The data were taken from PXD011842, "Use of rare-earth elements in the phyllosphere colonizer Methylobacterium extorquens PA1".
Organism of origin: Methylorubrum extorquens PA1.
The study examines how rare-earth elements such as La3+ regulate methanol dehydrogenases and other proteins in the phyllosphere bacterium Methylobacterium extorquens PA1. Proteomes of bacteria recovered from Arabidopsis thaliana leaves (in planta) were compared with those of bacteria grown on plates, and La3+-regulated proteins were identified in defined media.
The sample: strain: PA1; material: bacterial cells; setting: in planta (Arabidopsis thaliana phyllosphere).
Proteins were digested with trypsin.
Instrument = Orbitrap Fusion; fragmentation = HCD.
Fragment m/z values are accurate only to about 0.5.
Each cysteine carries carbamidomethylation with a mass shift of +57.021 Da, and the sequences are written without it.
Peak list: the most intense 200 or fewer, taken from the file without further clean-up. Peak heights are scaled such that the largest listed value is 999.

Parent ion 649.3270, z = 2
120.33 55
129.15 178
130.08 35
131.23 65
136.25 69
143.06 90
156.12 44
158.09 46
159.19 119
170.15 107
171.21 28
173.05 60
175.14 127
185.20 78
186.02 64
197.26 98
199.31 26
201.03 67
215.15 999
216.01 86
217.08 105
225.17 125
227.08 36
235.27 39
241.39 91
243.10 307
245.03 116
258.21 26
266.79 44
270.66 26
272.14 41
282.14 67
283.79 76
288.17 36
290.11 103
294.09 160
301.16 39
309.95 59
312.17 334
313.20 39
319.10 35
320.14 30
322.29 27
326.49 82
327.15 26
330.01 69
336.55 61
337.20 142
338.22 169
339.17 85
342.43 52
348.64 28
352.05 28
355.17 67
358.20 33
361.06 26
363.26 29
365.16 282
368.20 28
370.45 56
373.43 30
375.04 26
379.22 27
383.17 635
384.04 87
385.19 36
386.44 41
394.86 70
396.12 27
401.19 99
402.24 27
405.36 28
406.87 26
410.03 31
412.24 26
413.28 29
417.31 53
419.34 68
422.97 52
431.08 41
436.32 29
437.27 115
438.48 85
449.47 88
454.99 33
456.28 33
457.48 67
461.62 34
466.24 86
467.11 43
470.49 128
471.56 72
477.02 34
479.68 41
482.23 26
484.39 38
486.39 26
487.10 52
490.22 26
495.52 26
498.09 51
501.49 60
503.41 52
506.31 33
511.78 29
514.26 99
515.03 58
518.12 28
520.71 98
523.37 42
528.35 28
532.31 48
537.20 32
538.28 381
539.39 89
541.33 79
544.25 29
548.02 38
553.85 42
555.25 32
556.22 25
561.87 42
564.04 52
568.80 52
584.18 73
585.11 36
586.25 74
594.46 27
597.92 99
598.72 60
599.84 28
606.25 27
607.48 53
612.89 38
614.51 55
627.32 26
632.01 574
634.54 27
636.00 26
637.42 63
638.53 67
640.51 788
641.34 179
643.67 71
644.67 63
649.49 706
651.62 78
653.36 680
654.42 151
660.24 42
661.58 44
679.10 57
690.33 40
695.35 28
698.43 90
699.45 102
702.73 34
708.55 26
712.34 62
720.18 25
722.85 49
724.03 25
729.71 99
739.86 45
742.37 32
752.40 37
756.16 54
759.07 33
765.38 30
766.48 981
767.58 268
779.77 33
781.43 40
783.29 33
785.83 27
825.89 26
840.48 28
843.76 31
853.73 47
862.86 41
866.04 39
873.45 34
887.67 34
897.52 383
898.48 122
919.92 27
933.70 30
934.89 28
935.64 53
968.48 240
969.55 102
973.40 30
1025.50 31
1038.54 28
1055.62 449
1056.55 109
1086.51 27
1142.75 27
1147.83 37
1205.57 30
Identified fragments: y1 175.14 | y2 338.22 | y3 437.27 | y4 538.28 | y5 653.36 | y6 766.48 | y7 897.52 | y7^2+ 449.47 | y8 968.48 | y9 1055.62 | b2 243.10 | b4 401.19 | b5 532.31 | b2-H2O 225.17 | b3-H2O 312.17 | b4-H2O 383.17 | b5-H2O 514.26 | b6-H2O 627.32 | b7-H2O 742.37 | a2 215.15 | precursor-H2O^2+ 640.51 | b4-H2O isotope 384.04 | b4 isotope 402.24 | y4 isotope 539.39 | y5 isotope 654.42 | y6 isotope 767.58 | y7 isotope 898.48 | y8 isotope 969.55 | y9 isotope 1056.55
Putative IDs:
1. EISAMIDTVYR [0.99]
PTMs: none; Calculated mass: 1296.6384 Da; Mass error: +0.8 ppm; Bonds covered: 9 of 10; Organism: Methylorubrum extorquens; Order taken from the database: E1-I2